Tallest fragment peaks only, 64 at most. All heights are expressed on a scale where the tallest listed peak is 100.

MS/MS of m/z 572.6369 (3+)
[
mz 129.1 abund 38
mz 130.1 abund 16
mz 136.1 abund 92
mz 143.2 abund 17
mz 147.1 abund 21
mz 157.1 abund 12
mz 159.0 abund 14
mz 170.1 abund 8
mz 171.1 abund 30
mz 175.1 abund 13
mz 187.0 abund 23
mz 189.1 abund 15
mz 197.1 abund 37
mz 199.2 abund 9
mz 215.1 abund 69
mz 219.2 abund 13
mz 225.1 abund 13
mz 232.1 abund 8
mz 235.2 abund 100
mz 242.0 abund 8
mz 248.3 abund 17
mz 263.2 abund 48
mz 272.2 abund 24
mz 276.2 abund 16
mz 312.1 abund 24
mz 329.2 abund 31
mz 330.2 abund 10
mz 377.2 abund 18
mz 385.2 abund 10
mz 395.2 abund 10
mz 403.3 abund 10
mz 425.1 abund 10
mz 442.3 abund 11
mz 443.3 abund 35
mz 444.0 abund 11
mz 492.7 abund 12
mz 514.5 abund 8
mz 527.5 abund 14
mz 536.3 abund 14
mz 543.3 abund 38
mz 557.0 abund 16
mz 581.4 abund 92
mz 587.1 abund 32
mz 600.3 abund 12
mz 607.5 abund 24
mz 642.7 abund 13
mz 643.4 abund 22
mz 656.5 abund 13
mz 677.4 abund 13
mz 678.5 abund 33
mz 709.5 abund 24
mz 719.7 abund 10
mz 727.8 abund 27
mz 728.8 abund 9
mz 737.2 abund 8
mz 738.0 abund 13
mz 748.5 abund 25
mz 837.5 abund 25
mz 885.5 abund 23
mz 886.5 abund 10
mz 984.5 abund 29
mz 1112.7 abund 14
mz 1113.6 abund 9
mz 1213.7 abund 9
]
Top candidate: ELSTLTWHATTNLTK
Match confidence: almost certain, 99%
PTMs: none
Molecular formula: C76H122N20O25
Monoisotopic mass: 1714.8890 Da
Precursor mass error: -0.1 ppm
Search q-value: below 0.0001
Observed mass: 1714.889 Da
Order not fixed by the main ion series: E1-T4, T10-N12
Assignments:
* 215.1 = a2
* 129.1 = y1-H2O
* 443.3 = y8++
* 678.5 = b12++
* 587.1 = y10++
* 748.5 = y7
* 312.1 = b3-H2O
* 885.5 = y8
* 643.4 = y11++
* 147.1 = y1
* 248.3 = y2
* 536.3 = y9++
* 159.0 = Imm-W
* 225.1 = b2-H2O
* 677.4 = y6
* 403.3 = a4
* 886.5 = y8 13C

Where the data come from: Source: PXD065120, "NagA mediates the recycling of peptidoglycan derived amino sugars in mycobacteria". organism=Mycolicibacterium smegmatis. Sample details: material: whole cells; medium: Middlebrook 7H9; time: mid-exponential phase (OD600 0.8); genotype: nagA deletion mutant. The protein sample was treated with trypsin for digestion. Analysis was carried out on Orbitrap Fusion. Fragments were measured at unit resolution, so match them within 0.5 m/z.